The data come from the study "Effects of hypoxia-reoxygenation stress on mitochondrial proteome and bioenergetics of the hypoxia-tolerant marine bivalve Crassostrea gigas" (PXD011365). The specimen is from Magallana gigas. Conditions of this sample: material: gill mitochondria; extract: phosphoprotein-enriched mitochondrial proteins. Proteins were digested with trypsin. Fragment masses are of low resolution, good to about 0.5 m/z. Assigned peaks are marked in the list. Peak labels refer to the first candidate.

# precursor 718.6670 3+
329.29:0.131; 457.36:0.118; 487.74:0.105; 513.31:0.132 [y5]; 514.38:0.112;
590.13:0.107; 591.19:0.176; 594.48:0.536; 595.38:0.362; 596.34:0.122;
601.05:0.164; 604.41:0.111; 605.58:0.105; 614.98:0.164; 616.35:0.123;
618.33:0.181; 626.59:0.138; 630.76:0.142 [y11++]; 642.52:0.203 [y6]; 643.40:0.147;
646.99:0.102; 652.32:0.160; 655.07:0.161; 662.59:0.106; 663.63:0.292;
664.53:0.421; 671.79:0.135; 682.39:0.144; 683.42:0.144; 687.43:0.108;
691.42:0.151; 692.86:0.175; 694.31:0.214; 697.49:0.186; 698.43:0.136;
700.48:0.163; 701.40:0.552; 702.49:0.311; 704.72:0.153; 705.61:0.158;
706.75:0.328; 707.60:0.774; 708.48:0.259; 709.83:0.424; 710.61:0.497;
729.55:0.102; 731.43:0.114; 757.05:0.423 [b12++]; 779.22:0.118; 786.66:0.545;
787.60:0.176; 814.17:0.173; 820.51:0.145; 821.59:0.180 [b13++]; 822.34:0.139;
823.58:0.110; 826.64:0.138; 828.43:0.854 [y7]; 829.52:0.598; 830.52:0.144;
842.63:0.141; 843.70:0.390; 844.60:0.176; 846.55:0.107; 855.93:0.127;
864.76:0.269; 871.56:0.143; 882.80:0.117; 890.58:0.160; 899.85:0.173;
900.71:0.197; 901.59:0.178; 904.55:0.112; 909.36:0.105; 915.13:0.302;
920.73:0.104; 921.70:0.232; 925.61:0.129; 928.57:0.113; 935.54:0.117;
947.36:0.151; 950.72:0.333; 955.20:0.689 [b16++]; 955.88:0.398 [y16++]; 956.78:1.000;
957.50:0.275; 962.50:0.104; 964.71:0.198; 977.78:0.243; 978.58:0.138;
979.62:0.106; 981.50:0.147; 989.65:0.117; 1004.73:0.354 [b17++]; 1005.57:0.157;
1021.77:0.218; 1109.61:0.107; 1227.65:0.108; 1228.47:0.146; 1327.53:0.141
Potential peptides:
1) EDIC(+57.02)DNFEGFVWEPAVVK, 90%
Modified residues: carbamidomethylation on C4
Theoretical neutral mass: 2152.9776 Da
Error: +0.7 ppm
Explained intensity: 15%
Measured neutral mass: 2152.979 Da